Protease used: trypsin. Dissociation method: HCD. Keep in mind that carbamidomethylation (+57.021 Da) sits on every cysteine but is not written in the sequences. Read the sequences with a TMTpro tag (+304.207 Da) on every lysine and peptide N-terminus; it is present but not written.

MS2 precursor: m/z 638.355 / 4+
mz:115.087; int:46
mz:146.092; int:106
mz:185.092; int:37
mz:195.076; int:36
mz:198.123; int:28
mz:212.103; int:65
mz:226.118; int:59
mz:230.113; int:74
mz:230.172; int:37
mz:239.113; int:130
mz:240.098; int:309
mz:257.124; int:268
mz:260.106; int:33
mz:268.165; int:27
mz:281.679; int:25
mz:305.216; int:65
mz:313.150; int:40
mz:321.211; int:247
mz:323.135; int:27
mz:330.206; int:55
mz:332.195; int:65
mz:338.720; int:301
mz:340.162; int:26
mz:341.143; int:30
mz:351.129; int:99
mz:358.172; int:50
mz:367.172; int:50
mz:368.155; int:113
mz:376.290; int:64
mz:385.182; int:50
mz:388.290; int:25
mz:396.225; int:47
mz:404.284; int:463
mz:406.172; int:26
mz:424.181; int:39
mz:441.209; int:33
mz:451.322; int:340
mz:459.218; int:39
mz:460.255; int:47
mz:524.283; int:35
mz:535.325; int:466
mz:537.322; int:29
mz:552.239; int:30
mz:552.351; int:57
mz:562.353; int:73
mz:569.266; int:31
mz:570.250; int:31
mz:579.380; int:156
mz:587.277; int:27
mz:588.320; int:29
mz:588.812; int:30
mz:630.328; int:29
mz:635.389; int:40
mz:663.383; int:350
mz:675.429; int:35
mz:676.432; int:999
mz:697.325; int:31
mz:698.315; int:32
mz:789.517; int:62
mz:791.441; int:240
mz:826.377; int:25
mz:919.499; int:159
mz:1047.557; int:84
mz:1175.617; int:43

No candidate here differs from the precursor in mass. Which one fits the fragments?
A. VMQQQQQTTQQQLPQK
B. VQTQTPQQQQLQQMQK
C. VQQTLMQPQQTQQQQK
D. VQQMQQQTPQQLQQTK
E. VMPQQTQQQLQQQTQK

A, that is, VMQQQQQTTQQQLPQK.

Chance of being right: 0.99
Assigned peaks:
- 198.123: internal-PQ-28
- 212.103: internal-QT-18
- 226.118: internal-PQ
- 230.113: internal-QT
- 257.124: internal-QQ
- 260.106: internal-MQ
- 281.679: y2-17^2
- 305.216: whole tag
- 330.206: y3-17^2
- 338.720: y3^2
- 340.162: internal-QQT-18
- 358.172: internal-QQT
- 376.290: a1
- 385.182: internal-QQQ
- 404.284: b1
- 451.322: y1
- 459.218: internal-QQTT
- 535.325: b2
- 562.353: y2-17
- 579.380: y2
- 635.389: a3
- 663.383: b3
- 676.432: y3
- 789.517: y4
- 791.441: b4
- 919.499: b5
- 1047.557: b6
- 1175.617: b7